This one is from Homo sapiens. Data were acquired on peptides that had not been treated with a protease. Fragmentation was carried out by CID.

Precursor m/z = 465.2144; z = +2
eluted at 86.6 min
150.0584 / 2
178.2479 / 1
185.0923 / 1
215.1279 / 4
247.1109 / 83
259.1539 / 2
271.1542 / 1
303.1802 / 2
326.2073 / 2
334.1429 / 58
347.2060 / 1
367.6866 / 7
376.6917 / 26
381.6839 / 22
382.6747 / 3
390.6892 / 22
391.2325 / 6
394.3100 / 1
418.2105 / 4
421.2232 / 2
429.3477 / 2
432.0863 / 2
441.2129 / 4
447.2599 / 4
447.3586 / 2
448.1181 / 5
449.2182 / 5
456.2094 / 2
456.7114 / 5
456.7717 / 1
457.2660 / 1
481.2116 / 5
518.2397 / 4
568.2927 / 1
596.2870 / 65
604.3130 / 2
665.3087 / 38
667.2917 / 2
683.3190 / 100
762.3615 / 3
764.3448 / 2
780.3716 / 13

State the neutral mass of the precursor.
928.414 Da, calculated as (m/z − 1.00728) × 2.

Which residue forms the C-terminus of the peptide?
Methionine (M).

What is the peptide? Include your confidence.
FPGFFSPM (almost certain, 99%)

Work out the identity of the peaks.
{"150.0584": "y1", "185.0923": "int(SP)", "247.1109": "y2", "334.1429": "y3", "421.2232": "a4", "449.2182": "b4", "456.2094": "precursor-H2O^2+", "481.2116": "y4", "568.2927": "a5", "596.2870": "b5", "665.3087": "b6-H2O", "667.2917": "y6-H2O", "683.3190": "b6", "762.3615": "b7-H2O", "764.3448": "y7-H2O", "780.3716": "b7"}

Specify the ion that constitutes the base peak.
The signal at m/z 683.3190 corresponds to b6, namely the first 6 residues (FPGFFS), charge 1+.